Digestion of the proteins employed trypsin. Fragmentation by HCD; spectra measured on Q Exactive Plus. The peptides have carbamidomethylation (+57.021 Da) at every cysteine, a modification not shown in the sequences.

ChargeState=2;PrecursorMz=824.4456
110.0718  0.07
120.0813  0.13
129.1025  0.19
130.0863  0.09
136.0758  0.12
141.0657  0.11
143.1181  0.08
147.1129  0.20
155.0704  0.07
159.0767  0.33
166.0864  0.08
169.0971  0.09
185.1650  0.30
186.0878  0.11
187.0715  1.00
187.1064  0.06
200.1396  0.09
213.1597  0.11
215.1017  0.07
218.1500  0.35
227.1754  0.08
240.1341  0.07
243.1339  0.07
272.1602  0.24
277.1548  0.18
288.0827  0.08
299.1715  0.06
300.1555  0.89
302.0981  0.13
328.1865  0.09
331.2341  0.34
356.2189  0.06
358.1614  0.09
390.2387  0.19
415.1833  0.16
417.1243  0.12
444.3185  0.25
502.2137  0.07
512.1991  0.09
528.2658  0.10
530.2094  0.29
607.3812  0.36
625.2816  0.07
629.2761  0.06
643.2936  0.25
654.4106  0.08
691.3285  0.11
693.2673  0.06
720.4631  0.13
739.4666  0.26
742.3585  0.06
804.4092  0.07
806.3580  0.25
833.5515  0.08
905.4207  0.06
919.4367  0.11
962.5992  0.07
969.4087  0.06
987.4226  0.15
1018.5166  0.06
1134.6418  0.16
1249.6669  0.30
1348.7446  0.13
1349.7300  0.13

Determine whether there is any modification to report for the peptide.
Modifications to report: none.

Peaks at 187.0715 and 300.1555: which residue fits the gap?
A difference of 113.0840 is observed; it matches leucine or isoleucine (L/I), residue mass 113.0841.

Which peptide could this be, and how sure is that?
GEIVDGDELIYIIAK
Chance of being right: 0.99
Other contenders: nothing close

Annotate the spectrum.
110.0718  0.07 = unknown
120.0813  0.13 = unknown
129.1025  0.19 = y1-H2O
130.0863  0.09 = y1-NH3
136.0758  0.12 = Y immonium
141.0657  0.11 = unknown
143.1181  0.08 = unknown
147.1129  0.20 = y1
155.0704  0.07 = unknown
159.0767  0.33 = a2
166.0864  0.08 = unknown
169.0971  0.09 = unknown
185.1650  0.30 = IV-CO internal
186.0878  0.11 = unknown
187.0715  1.00 = b2
187.1064  0.06 = VD-CO internal
200.1396  0.09 = y2-H2O
213.1597  0.11 = IV internal
215.1017  0.07 = VD internal
218.1500  0.35 = y2
227.1754  0.08 = LI internal
240.1341  0.07 = unknown
243.1339  0.07 = EI internal
272.1602  0.24 = a3
277.1548  0.18 = IY internal
288.0827  0.08 = DGD internal
299.1715  0.06 = unknown
300.1555  0.89 = b3
302.0981  0.13 = GDE internal
328.1865  0.09 = IVD internal
331.2341  0.34 = y3
356.2189  0.06 = ELI internal
358.1614  0.09 = DEL internal
390.2387  0.19 = LIY internal
415.1833  0.16 = GDEL internal
417.1243  0.12 = DGDE internal
444.3185  0.25 = y4
502.2137  0.07 = unknown
512.1991  0.09 = unknown
528.2658  0.10 = unknown
530.2094  0.29 = unknown
607.3812  0.36 = y5
625.2816  0.07 = unknown
629.2761  0.06 = unknown
643.2936  0.25 = unknown
654.4106  0.08 = unknown
691.3285  0.11 = unknown
693.2673  0.06 = unknown
720.4631  0.13 = y6
739.4666  0.26 = unknown
742.3585  0.06 = unknown
804.4092  0.07 = unknown
806.3580  0.25 = unknown
833.5515  0.08 = y7
905.4207  0.06 = unknown
919.4367  0.11 = unknown
962.5992  0.07 = y8
969.4087  0.06 = unknown
987.4226  0.15 = unknown
1018.5166  0.06 = unknown
1134.6418  0.16 = y10
1249.6669  0.30 = y11
1348.7446  0.13 = y12
1349.7300  0.13 = unknown

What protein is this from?
Phosphoglucosamine mutase (glmM, A0A177M2H9, Methylomonas methanica), residues 253 to 267 (shared; other genes: 1).

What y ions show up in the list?
y1, y2, y3, y4, y5, y6, y7, y8, y10, y11 and y12.